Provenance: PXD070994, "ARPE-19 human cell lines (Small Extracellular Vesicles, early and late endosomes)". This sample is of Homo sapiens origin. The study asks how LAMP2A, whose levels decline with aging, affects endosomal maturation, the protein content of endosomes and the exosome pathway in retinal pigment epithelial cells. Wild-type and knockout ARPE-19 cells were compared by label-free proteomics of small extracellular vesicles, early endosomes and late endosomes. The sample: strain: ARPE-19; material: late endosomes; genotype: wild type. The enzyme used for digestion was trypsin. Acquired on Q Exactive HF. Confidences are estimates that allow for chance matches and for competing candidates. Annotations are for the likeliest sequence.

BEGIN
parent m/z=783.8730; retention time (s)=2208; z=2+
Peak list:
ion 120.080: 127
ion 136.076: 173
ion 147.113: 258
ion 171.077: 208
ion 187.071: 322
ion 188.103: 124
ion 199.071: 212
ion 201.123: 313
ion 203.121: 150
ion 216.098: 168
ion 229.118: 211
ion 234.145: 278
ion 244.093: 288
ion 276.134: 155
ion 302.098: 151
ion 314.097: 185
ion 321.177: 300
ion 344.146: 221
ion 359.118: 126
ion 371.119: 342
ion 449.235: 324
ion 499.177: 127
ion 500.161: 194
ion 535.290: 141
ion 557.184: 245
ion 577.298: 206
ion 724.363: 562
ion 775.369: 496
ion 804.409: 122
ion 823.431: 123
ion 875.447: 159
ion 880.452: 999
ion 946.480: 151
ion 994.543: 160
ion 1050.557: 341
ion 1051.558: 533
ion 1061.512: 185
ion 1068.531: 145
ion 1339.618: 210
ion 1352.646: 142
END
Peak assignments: imm. F 120.080, y1 147.113, int GE 187.071, a2 188.103, b2-NH3 199.071, b2 216.098, y2 234.145, int GEG 244.093, int FQ 276.134, int N[Deamidated]GE 302.098, b3-NH3 314.097, y3 321.177, int N[Deamidated]GEG 359.118, b4-NH3 371.119, y4 449.235, b5-H2O 499.177, b5-NH3 500.161, b6-NH3 557.184, y5 577.298, y6 724.363, y7 823.431, y8 880.452, y10 1050.557
Peptide: QSN[Deamidated]GEGIGVFQQSSK
Conf.: very high, 98%
Modified residues: deamidation on N3 | Molecular formula: C65H103N19O26 | Calculated mass: 1565.7322 Da | Mass error: -0.5 ppm | Share of listed intensity explained: 62% | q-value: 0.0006 | Source protein: Solute carrier family 15 member 4 (SLC15A4, Q8N697) | Residues: 278-292 | Organism: Homo sapiens